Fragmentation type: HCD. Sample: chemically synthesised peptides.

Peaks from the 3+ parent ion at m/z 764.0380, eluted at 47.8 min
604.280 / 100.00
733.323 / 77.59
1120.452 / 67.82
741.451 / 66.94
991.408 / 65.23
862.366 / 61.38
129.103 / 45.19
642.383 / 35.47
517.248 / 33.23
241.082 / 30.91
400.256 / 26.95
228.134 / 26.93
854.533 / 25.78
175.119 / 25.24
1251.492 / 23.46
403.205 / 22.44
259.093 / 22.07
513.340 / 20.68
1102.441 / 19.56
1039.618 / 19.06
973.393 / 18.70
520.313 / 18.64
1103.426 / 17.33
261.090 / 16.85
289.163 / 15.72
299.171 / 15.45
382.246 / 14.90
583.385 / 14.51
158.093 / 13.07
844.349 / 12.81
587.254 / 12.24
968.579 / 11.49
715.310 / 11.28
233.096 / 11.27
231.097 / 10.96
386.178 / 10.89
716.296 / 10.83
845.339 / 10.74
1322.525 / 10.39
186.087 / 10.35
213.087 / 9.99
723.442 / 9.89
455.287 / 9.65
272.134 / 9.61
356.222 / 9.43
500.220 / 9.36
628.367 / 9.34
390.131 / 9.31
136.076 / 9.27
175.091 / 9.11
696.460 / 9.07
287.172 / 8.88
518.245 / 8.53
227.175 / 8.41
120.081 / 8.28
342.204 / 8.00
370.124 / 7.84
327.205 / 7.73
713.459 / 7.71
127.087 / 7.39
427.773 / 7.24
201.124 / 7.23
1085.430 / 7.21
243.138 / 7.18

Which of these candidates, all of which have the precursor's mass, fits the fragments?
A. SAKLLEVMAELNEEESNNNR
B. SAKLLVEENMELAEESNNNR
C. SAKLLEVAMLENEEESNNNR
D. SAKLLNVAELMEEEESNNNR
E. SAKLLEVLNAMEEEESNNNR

(E)

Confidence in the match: 0.99
Peak annotations: 175.119 is y1, 289.163 is y2, 403.205 is y3, 517.248 is y4, 604.280 is y5, 733.323 is y6, 862.366 is y7, 991.408 is y8, 1120.452 is y9, 1251.492 is y10, 1322.525 is y11, 287.172 is b3, 400.256 is b4, 513.340 is b5, 642.383 is b6, 741.451 is b7, 854.533 is b8, 427.773 is b8 2+, 968.579 is b9, 1039.618 is b10, 520.313 is b10 2+, 158.093 is y1-NH3, 272.134 is y2-NH3, 386.178 is y3-NH3, 500.220 is y4-NH3, 587.254 is y5-NH3, 715.310 is y6-H2O, 716.296 is y6-NH3, 844.349 is y7-H2O, 845.339 is y7-NH3, 973.393 is y8-H2O, 1102.441 is y9-H2O, 1103.426 is y9-NH3, 382.246 is b4-H2O, 723.442 is b7-H2O, 713.459 is a7, 186.087 is internal-NA, 227.175 is internal-LL, 228.134 is internal-LN, 231.097 is internal-EE-CO, 233.096 is internal-ME-CO, 241.082 is internal-EE-H2O, 259.093 is internal-EE, 261.090 is internal-ME, 299.171 is internal-LNA, 327.205 is internal-VLN, 342.204 is internal-LEV, 390.131 is internal-MEE, 455.287 is internal-LLEV